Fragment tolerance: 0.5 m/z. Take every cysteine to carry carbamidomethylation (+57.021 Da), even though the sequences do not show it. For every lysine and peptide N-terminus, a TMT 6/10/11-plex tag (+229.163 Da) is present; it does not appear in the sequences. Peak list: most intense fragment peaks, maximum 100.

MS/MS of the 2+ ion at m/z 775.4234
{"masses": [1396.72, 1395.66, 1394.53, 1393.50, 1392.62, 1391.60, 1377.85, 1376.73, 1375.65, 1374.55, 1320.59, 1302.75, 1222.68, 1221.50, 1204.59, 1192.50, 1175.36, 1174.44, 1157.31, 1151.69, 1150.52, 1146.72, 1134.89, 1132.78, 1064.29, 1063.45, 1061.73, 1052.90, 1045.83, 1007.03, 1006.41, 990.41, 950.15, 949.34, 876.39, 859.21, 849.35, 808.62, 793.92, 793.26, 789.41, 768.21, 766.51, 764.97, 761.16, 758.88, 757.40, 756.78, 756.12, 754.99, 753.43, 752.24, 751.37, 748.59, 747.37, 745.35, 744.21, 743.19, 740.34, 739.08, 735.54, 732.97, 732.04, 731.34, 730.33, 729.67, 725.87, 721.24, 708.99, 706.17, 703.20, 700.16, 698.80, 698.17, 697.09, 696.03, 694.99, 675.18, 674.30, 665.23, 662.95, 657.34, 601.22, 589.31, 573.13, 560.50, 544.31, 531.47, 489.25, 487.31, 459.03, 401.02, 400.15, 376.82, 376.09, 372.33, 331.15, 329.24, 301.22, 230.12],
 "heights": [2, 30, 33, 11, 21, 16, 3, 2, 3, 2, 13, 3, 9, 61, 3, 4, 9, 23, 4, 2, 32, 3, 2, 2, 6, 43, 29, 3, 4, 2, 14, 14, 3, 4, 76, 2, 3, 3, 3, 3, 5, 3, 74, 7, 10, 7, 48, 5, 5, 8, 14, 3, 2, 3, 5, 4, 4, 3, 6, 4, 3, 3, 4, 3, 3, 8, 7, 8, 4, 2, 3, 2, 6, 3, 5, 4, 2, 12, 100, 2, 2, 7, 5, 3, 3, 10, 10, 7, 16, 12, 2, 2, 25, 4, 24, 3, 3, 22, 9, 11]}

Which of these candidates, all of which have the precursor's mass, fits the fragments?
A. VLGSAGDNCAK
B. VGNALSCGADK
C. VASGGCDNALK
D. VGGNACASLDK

It is C, VASGGCDNALK.

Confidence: high, 99%
Marked peaks: y4+ at 674.30, b7+ at 876.39, precursor-H2O++ at 766.51, y10+ at 1221.50, y8+ at 1063.45, y9+ at 1150.52, b2+ at 400.15, y1+ at 376.09, b10+ at 1174.44, b1+ at 329.24, y2+ at 489.25, y7+ at 1006.41, b8+ at 990.41, y4+ isotope at 675.18, b3+ at 487.31, b6+ at 761.16, b4+ at 544.31, y3+ at 560.50, a1+ at 301.22, y10+ isotope at 1222.68, b10+ isotope at 1175.36, y4-NH3+ at 657.34, y8+ isotope at 1064.29, y5+ at 789.41, b5+ at 601.22, y6+ at 949.34, b6-H2O+ at 743.19, y6+ isotope at 950.15, b2+ isotope at 401.02, y9+ isotope at 1151.69